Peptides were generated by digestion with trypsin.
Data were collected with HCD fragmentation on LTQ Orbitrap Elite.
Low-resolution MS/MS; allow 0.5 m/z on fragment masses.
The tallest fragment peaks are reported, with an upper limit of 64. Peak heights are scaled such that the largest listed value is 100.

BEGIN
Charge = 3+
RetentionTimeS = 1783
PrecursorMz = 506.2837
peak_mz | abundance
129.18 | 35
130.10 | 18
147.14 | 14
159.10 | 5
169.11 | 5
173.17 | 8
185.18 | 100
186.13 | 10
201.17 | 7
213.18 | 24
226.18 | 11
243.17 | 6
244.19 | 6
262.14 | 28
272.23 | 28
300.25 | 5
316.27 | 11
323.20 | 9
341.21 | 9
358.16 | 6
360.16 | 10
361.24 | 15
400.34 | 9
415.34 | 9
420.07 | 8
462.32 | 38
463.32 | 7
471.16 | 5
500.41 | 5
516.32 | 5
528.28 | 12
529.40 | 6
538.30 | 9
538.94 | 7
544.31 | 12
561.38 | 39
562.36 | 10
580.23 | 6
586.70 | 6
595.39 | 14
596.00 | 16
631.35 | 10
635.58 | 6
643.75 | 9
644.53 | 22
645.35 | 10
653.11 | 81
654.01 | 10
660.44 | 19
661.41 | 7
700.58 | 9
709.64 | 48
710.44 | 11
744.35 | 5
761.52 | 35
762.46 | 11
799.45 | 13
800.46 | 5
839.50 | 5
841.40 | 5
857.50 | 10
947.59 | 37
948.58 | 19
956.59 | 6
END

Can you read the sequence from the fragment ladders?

From precursor m/z 506.2837 and charge 3+, the neutral mass comes to 1515.829 Da.

From the C-terminus, the y series, with water plus one proton (19.018) as its origin:
y1 147.14: +128.12 = K/Q
y2 262.14: +115.00 = D
y3 361.24: +99.10 = V
y4 462.32: +101.08 = T
y5 561.38: +99.06 = V
y6 660.44: +99.06 = V
y7 761.52: +101.08 = T
y8 947.59: +186.07 = W
Between the last y ion and the whole peptide (MH+): 569.25 = an unresolved gap

The b ladder begins at 1.007 (a proton) and is read from the N-terminus:
b2 213.18: +212.17 = possibly D + P, or L/I + V
b? 857.50: +644.32 = an unresolved gap
b? 956.59: +99.09 = V

Across the two ladders, b 213.18 to the complement of y 947.59: 357.07 = an unresolved gap

Partial sequence: <gap 212.17><gap 357.07>WTVVTVD(K/Q).

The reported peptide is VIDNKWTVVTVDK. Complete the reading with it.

212.17: VI, 212.152 by calculation
357.07: DNK, 357.165 by calculation
The whole peptide comes to 1515.830 Da, against 1515.829 measured.

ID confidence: very strong, 99%
Fragment annotation: 147.14 -> y1, 262.14 -> y2, 361.24 -> y3, 462.32 -> y4, 561.38 -> y5, 660.44 -> y6, 761.52 -> y7, 947.59 -> y8, 538.30 -> y9++, 595.39 -> y10++, 653.11 -> y11++, 709.64 -> y12++, 213.18 -> b2, 857.50 -> b7, 956.59 -> b8, 528.28 -> b9++, 129.18 -> y1-H2O, 544.31 -> y5-NH3, 700.58 -> y12-H2O++, 839.50 -> b7-H2O, 185.18 -> a2, 300.25 -> a3, 500.41 -> parent-H2O+++, 159.10 -> imm. W, 463.32 -> y4 isotope, 562.36 -> y5 isotope, 661.41 -> y6 isotope, 762.46 -> y7 isotope, 948.58 -> y8 isotope